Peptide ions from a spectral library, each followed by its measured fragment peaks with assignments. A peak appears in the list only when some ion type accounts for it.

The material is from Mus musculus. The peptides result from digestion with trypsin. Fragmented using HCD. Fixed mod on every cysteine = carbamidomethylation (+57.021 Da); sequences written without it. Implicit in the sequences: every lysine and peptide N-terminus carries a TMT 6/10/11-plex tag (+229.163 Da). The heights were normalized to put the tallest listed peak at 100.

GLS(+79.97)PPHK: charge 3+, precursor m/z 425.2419
110.07 <17> <imm(H)>
207.12 <3> <internal-PH-CO>
230.17 <48> <tag ion>
235.12 <7> <internal-PH>
257.17 <21> <y2++>
287.19 <29> <b1>
305.70 <18> <y3++>
354.22 <12> <y4++>
372.28 <20> <a2>
376.28 <100> <y1>
392.58 <16> <parent-H3PO4+++>
400.28 <16> <b2>
469.30 <57> <b3-H3PO4>
513.34 <76> <y2>
566.35 <8> <b4-H3PO4>
610.39 <57> <y3>
Posterior probability: 99%

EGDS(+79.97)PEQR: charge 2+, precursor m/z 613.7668
101.07 <12> <imm(Q)>
112.09 <12> <imm(R-NH3)>
158.09 <8> <y1-NH3>
175.12 <40> <y1>
230.17 <22> <tag ion>
285.17 <5> <y2-H2O>
286.15 <16> <y2-NH3>
303.18 <53> <y2>
331.22 <8> <a1>
359.21 <14> <b1>
416.23 <9> <b2>
529.27 <52> <y4>
531.26 <42> <b3>
564.78 <100> <parent-H3PO4++>
598.30 <14> <y5-H3PO4>
600.28 <45> <b4-H3PO4>
697.34 <6> <b5-H3PO4>
770.34 <9> <y7-H3PO4>
826.38 <18> <b6-H3PO4>
Posterior probability: 99%

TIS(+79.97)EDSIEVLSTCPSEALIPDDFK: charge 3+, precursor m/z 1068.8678
102.06 <10> <imm(E)>
133.04 <14> <imm(C(cam))>
157.10 <7> <internal-PS-CO>
167.08 <11> <internal-PS-H2O>
185.09 <14> <internal-PS>
201.12 <7> <internal-SI>
230.17 <42> <tag ion>
288.12 <9> <internal-SEA>
296.12 <17> <internal-PSE-H2O>
314.14 <18> <internal-PSE>
331.22 <9> <b1>
376.28 <24> <y1>
385.17 <32> <internal-PSEA>
444.30 <8> <b2>
498.26 <13> <internal-PSEAL>
513.32 <9> <b3-H3PO4>
523.35 <47> <y2>
638.37 <24> <y3>
757.40 <16> <b5-H3PO4>
844.43 <13> <b6-H3PO4>
850.45 <100> <y5>
855.37 <7> <b5>
924.39 <16> <b6-H2O>
942.40 <9> <b6>
957.51 <8> <b7-H3PO4>
963.54 <11> <y6>
1037.48 <9> <b7-H2O>
1086.55 <25> <b8-H3PO4>
1184.53 <18> <b8>
1185.63 <11> <b9-H3PO4>
1186.63 <11> <b9-H3PO4 M+1>
1283.60 <6> <b9>
1284.60 <8> <b9 M+1>
1298.71 <8> <b10-H3PO4>
1299.71 <10> <b10-H3PO4 M+1>
Posterior probability: 99%